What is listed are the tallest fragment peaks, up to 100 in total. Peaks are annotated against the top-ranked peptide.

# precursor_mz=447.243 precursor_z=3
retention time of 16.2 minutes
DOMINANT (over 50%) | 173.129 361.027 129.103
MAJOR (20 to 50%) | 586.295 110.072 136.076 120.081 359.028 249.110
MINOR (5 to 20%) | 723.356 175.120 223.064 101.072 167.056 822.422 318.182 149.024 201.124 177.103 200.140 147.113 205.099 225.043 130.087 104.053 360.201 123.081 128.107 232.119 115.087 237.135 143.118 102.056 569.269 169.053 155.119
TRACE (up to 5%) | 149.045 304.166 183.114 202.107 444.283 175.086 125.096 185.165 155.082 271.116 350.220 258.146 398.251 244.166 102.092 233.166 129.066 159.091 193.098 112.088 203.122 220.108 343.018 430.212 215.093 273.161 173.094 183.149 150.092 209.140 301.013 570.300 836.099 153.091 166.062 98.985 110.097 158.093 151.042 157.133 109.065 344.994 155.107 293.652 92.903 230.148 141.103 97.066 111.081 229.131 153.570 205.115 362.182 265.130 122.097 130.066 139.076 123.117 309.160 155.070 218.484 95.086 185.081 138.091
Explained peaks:
175.12 → y1 +R
360.20 → y3 +AN
586.30 → y5 +PE
293.65 → y5^2+
723.36 → y6 +H
362.18 → y6^2+
822.42 → y7 +V
570.30 → y10^2+ +GFI
201.12 → b2 +TV
258.15 → b3 +G
158.09 → y1-17
569.27 → y5-17
183.11 → b2-18
173.13 → a2
230.15 → a3
304.17 → internal-VGF
318.18 → internal-GFI
350.22 → internal-IVH
102.06 → E immonium
110.07 → H immonium
112.09 → R-17 immonium
120.08 → F immonium
Top hit: TVGFIVHPEANR (prob. 99%)
Monoisotopic mass: 1338.7044 Da
Share of listed intensity explained: 39%
Protein's organism: Nitrospira moscoviensis
Neutral mass: 1338.707 Da

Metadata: The sample was prepared from Nitrospira moscoviensis. Conditions of this sample: strain: M-1; genome: NZ_CP011801.1; material: cells; medium: NOB mineral salts medium with nitrite; setting: membrane bioreactor, steady state; extract: membrane protein fraction (DDM solubilised). Protease: trypsin. The instrument was Q Exactive.